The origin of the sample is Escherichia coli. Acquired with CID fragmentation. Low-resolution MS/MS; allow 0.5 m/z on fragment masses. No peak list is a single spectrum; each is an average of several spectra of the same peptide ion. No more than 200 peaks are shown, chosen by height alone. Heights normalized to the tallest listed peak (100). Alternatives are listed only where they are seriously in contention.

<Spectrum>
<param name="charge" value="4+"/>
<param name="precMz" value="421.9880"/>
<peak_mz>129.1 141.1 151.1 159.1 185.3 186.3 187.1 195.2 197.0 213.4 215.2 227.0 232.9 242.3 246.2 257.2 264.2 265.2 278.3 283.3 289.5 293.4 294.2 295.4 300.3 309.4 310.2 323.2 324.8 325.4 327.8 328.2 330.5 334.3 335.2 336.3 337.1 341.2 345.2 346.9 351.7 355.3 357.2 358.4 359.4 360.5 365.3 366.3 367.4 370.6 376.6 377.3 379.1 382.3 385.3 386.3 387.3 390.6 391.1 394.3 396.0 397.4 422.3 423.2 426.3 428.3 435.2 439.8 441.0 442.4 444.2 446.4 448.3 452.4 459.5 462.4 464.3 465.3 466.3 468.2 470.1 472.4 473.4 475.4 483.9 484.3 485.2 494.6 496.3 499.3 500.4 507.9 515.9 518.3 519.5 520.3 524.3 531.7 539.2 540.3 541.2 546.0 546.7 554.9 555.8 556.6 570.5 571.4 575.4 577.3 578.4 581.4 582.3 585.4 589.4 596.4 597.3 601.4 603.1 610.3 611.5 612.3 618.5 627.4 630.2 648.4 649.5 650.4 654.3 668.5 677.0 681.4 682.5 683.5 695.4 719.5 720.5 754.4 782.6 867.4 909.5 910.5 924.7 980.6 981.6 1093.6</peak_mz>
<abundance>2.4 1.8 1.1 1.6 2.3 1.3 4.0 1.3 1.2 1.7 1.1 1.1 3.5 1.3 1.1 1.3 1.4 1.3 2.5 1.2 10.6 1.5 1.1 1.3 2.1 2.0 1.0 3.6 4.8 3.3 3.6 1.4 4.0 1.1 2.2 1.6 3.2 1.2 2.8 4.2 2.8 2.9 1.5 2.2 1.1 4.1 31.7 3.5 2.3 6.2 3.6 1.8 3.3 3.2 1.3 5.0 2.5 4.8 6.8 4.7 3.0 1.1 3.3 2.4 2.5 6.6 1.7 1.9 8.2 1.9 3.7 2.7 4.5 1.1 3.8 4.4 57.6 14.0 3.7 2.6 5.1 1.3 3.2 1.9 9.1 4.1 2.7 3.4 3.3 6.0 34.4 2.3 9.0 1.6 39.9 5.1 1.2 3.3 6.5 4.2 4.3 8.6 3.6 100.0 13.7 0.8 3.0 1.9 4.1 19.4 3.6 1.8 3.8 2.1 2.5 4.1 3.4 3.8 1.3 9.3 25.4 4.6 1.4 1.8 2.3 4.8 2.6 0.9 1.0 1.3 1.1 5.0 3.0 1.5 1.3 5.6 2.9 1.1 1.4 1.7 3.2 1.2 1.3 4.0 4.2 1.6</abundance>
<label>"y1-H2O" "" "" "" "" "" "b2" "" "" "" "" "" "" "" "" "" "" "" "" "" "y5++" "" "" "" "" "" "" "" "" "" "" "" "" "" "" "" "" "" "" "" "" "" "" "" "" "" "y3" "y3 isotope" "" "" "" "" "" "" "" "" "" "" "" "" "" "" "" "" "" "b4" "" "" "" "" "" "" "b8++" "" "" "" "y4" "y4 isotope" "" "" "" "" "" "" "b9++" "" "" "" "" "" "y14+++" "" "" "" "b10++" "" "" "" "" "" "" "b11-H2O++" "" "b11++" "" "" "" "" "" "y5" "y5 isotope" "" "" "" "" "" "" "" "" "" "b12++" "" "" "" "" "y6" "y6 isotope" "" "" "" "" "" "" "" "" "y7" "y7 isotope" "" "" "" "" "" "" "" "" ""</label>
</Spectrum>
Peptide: GELKPEQLAAALVSMK (0.99)
Elemental formula: C74H129N19O23S
Theoretical neutral mass: 1683.9229 Da
Matched intensity: 52%
Backbone bonds with an ion: 8 of 15
Protein match: Bifunctional protein TrpGD (trpGD, P00904)
Protein positions: 228-243
Protein's organism: Escherichia coli
Stretches of unproven order: G1-E2, L3-K4, P5-L8, S14-K16